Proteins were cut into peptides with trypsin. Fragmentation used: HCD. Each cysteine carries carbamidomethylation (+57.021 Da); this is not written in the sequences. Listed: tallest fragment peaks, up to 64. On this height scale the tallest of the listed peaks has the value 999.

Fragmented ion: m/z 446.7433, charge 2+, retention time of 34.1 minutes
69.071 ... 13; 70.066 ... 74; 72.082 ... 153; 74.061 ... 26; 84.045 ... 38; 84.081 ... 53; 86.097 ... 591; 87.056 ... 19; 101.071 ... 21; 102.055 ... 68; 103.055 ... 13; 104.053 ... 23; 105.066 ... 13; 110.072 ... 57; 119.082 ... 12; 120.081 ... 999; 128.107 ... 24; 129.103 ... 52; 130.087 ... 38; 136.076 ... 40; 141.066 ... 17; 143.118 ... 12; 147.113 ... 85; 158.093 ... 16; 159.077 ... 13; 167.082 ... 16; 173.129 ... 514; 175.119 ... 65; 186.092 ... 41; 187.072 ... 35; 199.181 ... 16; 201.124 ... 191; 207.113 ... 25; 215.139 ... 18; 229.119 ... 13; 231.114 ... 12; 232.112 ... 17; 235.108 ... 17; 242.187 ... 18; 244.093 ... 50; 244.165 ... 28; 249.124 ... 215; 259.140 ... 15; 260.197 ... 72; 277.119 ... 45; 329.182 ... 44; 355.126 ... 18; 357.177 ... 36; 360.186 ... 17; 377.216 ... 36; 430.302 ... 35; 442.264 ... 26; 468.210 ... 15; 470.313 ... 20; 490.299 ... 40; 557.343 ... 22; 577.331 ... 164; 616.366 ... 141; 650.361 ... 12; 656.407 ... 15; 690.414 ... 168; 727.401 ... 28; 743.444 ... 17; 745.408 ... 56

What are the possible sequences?
FEGEGLLK
Match confidence: 99%
Not ruled out: n/a

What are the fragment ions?
84.045: imm(E-H2O), 84.081: imm(K-NH3), 86.097: imm(L/I), 102.055: imm(E), 120.081: imm(F), 129.103: y1-H2O, 130.087: y1-NH3, 147.113: y1, 159.077: int EG-CO, 187.072: int EG, 242.187: y2-H2O, 244.093: int GEG, 249.124: a2, 260.197: y2, 277.119: b2, 357.177: int GEGL, 430.302: y4, 616.366: y6, 727.401: y7-H2O, 745.408: y7

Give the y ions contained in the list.
y1, y2, y4, y6 and y7.

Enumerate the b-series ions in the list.
b2.